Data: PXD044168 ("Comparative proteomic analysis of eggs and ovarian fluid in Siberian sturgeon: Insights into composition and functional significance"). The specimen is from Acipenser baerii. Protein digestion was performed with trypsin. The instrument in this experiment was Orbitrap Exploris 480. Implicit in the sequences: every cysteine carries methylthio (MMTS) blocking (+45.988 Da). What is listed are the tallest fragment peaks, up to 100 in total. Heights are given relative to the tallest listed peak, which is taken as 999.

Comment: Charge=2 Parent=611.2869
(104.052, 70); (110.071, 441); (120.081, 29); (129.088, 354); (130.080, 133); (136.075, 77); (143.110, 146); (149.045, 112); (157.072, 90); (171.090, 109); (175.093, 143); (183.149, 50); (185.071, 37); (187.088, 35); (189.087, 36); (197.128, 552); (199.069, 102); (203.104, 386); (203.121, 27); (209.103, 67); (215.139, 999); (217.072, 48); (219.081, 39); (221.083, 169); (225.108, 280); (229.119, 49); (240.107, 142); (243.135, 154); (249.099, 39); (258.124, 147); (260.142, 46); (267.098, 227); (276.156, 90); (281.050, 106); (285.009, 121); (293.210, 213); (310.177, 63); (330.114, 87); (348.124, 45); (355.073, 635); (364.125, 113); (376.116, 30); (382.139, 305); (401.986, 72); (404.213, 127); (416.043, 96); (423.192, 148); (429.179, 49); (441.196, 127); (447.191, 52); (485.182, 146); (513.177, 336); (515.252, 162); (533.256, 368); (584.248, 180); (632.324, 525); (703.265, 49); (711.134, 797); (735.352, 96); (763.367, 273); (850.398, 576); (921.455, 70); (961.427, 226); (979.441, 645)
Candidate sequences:
1. EIESMVEQEK, 99%
PTMs: none
Formula: C50H84N12O21S
Monoisotopic mass: 1220.5595 Da
Error: -0.2 ppm
Explained intensity: 37%
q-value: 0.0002
Observed mass: 1220.559 Da
Peak annotations: 104.052 = immonium M | 215.139 = a2 | 243.135 = b2 | 276.156 = y2 | 330.114 = internal ESM-18 | 348.124 = internal ESM | 404.213 = y3 | 441.196 = b4-18 | 447.191 = internal ESMV | 515.252 = y4-18 | 533.256 = y4 | 632.324 = y5 | 763.367 = y6 | 850.398 = y7 | 961.427 = y8-18 | 979.441 = y8